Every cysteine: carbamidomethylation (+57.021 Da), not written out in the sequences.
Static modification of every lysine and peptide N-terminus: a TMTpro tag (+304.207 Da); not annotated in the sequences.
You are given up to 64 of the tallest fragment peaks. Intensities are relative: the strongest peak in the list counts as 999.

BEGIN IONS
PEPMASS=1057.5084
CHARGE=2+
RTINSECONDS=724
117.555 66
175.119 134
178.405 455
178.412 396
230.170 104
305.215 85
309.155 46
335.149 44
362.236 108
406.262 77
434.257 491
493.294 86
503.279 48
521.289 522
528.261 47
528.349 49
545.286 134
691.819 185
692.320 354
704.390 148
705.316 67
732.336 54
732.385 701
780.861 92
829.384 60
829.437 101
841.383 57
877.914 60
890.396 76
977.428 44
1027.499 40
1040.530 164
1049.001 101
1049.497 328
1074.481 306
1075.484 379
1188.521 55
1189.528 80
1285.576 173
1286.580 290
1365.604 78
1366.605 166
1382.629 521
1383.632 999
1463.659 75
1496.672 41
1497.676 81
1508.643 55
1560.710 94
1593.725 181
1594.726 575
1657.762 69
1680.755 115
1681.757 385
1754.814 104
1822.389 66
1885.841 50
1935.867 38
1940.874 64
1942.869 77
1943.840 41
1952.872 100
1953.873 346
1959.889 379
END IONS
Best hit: ESPNPPNPSGQCPICR
Confidence: confident, 99%
Next best: nothing close
Theoretical neutral mass: 2113.0005 Da; Precursor mass error: +0.8 ppm; Matched intensity: 45%; Bonds covered: 13 of 15; From protein: Large ribosomal subunit protein mL66 (MRPS18A, Q9NVS2); Precursor neutral mass: 2113.002 Da; Order not fixed by the main ion series: G10-Q11, P13-I14
Fragment ions: b4 (732.39), b2 (521.29), y12 (1382.63), b1 (434.26), y9 isotope (1075.48), y9 (1074.48), y12(2+) (691.82), y14 (1593.73), y11 (1285.58), b7 (1040.53), a4 (704.39), y4 (545.29), y1 (175.12), y15 (1680.76), precursor-17(2+) (1049.00), b5 (829.44), a2 (493.29), tag ion (305.22), y10 isotope (1189.53), y12-17 (1365.60), a1 (406.26), y7 (890.40), y5 (705.32), y10 (1188.52), b2-18 (503.28), y4-17 (528.26), internal PNP (309.16), y2 (335.15), y8 (977.43), y13 (1496.67)

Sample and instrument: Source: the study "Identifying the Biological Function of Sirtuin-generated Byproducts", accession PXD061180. The sample comes from Homo sapiens. Sample conditions: strain: HCT116; material: cell lysate; extract: soluble fraction after 48-58 °C heat gradient; multiplexed treatments: water control, O-acetyl-ADP-ribose, ADP-ribose, nicotinamide, NAD, AMP (1 mM each). The peptides result from digestion with trypsin. Mass spectrometer Orbitrap Fusion Lumos, fragmentation HCD.